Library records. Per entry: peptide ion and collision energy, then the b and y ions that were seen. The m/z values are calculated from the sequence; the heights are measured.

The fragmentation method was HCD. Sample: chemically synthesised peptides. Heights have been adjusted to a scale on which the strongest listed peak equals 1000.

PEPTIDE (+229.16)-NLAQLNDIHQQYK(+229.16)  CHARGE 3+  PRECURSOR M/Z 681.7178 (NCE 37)
270.173 | 10 "y2^2"
344.213 | 140 "b1"
376.276 | 350 "y1"
457.297 | 190 "b2"
466.761 | 350 "y5^2"
523.303 | 100 "y6^2"
528.334 | 290 "b3"
539.339 | 440 "y2"
580.817 | 20 "y7^2"
624.849 | 150 "b9^2"
637.838 | 10 "y8^2"
656.393 | 460 "b4"
667.398 | 510 "y3"
688.878 | 100 "b10^2"
752.907 | 90 "b11^2"
769.477 | 190 "b5"
793.928 | 20 "y11^2"
795.456 | 620 "y4"
834.439 | 30 "b12^2"
850.470 | 50 "y12^2"
883.520 | 80 "b6"
932.515 | 200 "y5"
998.547 | 1000 "b7"
1045.599 | 30 "y6"
1111.631 | 300 "b8"
1160.626 | 20 "y7"
1248.690 | 30 "b9"
1274.669 | 20 "y8"
1387.753 | 20 "y9"

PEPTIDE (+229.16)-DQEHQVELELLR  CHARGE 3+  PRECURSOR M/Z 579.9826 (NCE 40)
175.119 | 400 "y1"
288.203 | 70 "y2"
345.197 | 320 "b1"
370.182 | 450 "b4^2"
401.287 | 210 "y3"
434.212 | 550 "b5^2"
473.256 | 350 "b2"
483.746 | 90 "b6^2"
530.330 | 140 "y4"
548.267 | 120 "b7^2"
568.825 | 20 "y9^2"
602.298 | 1000 "b3"
604.809 | 30 "b8^2"
643.414 | 280 "y5"
669.330 | 20 "b9^2"
739.357 | 290 "b4"
772.456 | 350 "y6"
867.416 | 20 "b5"
871.525 | 370 "y7"
999.583 | 120 "y8"

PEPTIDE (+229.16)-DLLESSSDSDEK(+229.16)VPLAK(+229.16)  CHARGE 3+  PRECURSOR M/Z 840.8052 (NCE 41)
329.228 | 10 "y4^2"
345.197 | 910 "b1"
376.276 | 410 "y1"
447.313 | 340 "y2"
458.281 | 510 "b2"
557.392 | 70 "y6^2"
560.397 | 120 "y3"
571.365 | 340 "b3"
621.913 | 150 "y7^2"
657.450 | 1000 "y4"
679.426 | 10 "y8^2"
700.408 | 300 "b4"
722.942 | 70 "y9^2"
756.518 | 100 "y5"
787.440 | 90 "b5"
823.972 | 20 "y11^2"
874.472 | 50 "b6"
882.949 | 150 "b12^2"
911.004 | 10 "y13^2"
932.483 | 30 "b13^2"
961.504 | 20 "b7"
975.525 | 10 "y14^2"
1076.531 | 110 "b8"
1163.563 | 20 "b9"
1278.590 | 80 "b10"
1407.632 | 50 "b11"

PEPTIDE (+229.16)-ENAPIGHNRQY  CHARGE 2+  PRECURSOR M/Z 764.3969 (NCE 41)
359.213 | 570 "b1"
473.256 | 980 "b2"
531.780 | 210 "b8^2"
544.293 | 1000 "b3"
580.284 | 270 "y4"
609.831 | 290 "b9^2"
641.346 | 310 "b4"
754.430 | 650 "b5"
774.364 | 370 "y6"
811.451 | 850 "b6"
948.510 | 230 "b7"
984.501 | 820 "y8"
1055.538 | 450 "y9"
1169.581 | 260 "y10"